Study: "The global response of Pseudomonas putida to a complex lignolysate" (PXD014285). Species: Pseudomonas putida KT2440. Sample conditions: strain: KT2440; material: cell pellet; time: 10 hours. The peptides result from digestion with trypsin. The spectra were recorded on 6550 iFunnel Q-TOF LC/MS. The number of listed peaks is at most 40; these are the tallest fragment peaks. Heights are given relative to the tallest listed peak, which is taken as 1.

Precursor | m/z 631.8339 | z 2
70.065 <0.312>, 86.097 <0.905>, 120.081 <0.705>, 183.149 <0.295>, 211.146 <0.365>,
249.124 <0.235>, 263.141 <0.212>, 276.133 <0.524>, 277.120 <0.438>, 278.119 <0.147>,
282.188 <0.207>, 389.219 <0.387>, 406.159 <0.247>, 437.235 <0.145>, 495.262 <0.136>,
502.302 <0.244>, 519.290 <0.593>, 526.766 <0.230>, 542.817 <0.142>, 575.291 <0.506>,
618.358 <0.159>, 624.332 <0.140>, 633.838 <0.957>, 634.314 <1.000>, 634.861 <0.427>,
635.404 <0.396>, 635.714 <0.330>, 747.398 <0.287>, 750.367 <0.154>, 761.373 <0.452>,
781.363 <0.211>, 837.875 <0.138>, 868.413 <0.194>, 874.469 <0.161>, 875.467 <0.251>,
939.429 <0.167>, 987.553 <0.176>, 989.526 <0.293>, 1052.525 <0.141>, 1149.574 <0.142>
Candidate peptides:
#1 LPLASGSLFDDK, good
Modified residues: none
Calculated monoisotopic mass: 1261.6554 Da
Cleavages seen: 5 of 11
Organism: Pseudomonas putida
Annotation:
70.065 <0.312> "imm P", 86.097 <0.905> "imm L/I", 120.081 <0.705> "imm F", 183.149 <0.295> "a2", 211.146 <0.365> "b2",
249.124 <0.235> "none", 263.141 <0.212> "none", 276.133 <0.524> "none", 277.120 <0.438> "none", 278.119 <0.147> "none",
282.188 <0.207> "none", 389.219 <0.387> "none", 406.159 <0.247> "none", 437.235 <0.145> "none", 495.262 <0.136> "none",
502.302 <0.244> "none", 519.290 <0.593> "none", 526.766 <0.230> "y10^2+", 542.817 <0.142> "none", 575.291 <0.506> "y11^2+",
618.358 <0.159> "none", 624.332 <0.140> "none", 633.838 <0.957> "none", 634.314 <1.000> "none", 634.861 <0.427> "none",
635.404 <0.396> "none", 635.714 <0.330> "none", 747.398 <0.287> "none", 750.367 <0.154> "none", 761.373 <0.452> "none",
781.363 <0.211> "y7", 837.875 <0.138> "none", 868.413 <0.194> "y8", 874.469 <0.161> "none", 875.467 <0.251> "none",
939.429 <0.167> "y9", 987.553 <0.176> "none", 989.526 <0.293> "none", 1052.525 <0.141> "y10", 1149.574 <0.142> "y11"